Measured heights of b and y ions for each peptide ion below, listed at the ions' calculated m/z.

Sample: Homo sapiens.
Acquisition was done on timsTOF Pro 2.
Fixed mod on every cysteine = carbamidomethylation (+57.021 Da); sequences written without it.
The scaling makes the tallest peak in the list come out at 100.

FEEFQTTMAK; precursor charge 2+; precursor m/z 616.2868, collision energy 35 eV
277.12 [100] <b2>
349.19 [32] <y3>
406.16 [32] <b3>
450.24 [38] <y4>
551.29 [82] <y5>
679.34 [30] <y6>
826.41 [14] <y7>
955.46 [67] <y8>
1084.50 [68] <y9>

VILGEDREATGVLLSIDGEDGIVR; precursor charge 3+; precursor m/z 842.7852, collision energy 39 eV
430.71 [55] <y8++>
444.29 [18] <y4>
530.77 [66] <y10++>
559.32 [55] <y5>
571.30 [74] <b11++>
620.83 [100] <b12++>
643.85 [57] <y12++>
677.37 [67] <b13++>
688.36 [31] <y6>
733.91 [45] <b14++>
745.38 [45] <y7>
772.42 [30] <y15++>
860.41 [38] <y8>
872.46 [31] <y17++>
912.48 [26] <b8>
973.49 [53] <y9>
984.52 [49] <b19++>
1060.53 [78] <y10>
1141.58 [7] <b11>
1157.60 [33] <y22++>
1173.61 [35] <y11>
1240.65 [62] <b12>
1353.74 [28] <b13>

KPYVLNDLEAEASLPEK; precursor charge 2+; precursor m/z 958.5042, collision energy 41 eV
226.15 [72] <b2>
486.29 [54] <y4>
488.29 [100] <b4>
601.37 [45] <b5>
644.36 [39] <y6>
830.44 [54] <b7>
844.44 [47] <y8>
973.48 [30] <y9>
1086.57 [45] <y10>
1428.72 [12] <y13>
1430.72 [38] <b13>
1543.80 [17] <b14>